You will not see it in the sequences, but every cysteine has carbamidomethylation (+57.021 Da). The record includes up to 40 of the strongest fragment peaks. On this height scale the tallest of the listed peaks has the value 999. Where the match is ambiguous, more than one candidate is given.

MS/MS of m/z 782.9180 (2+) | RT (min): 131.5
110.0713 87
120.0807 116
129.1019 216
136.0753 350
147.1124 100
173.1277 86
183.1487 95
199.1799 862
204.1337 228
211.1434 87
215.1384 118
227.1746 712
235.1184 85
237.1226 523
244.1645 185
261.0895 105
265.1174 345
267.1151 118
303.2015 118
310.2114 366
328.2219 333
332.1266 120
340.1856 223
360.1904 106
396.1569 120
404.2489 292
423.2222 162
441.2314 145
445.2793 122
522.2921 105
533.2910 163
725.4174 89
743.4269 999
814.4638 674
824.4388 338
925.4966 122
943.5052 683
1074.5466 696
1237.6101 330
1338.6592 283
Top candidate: LLTYMEAPLETVGK
How sure: confident
Mods: none | Bonds covered: 11 of 13 | Residues whose order the peaks leave open: P8-L9
Identified fragments:
y1: 147.1124
y2: 204.1337
y3: 303.2015
y4: 404.2489
y5: 533.2910
y7: 743.4269
y8: 814.4638
y9: 943.5052
y10: 1074.5466
y11: 1237.6101
y12: 1338.6592
b2: 227.1746
b3: 328.2219
y1-H2O: 129.1019
y7-H2O: 725.4174
y9-H2O: 925.4966
b3-H2O: 310.2114
a2: 199.1799
int(PL-CO): 183.1487
int(PL): 211.1434
int(LT): 215.1384
int(TY-CO): 237.1226
int(ME): 261.0895
int(TY): 265.1174
int(MEA): 332.1266
int(PLE): 340.1856
int(TYM): 396.1569
int(PLET): 441.2314
Imm-Y: 136.0753

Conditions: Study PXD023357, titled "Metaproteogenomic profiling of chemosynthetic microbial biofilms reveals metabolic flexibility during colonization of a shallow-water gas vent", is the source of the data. Recorded for this sample: organism: microbial mat metagenome (Epsilon- and Gammaproteobacteria); material: filamentous microbial biofilm; setting: shallow-water marine gas vent, about 3 m depth; extract: total protein, Laemmli buffer and urea, in-gel trypsin digest; method: label-free nanoLC-MS/MS, C18, Q Exactive HF, data-dependent acquisition. Proteolysis was carried out with trypsin.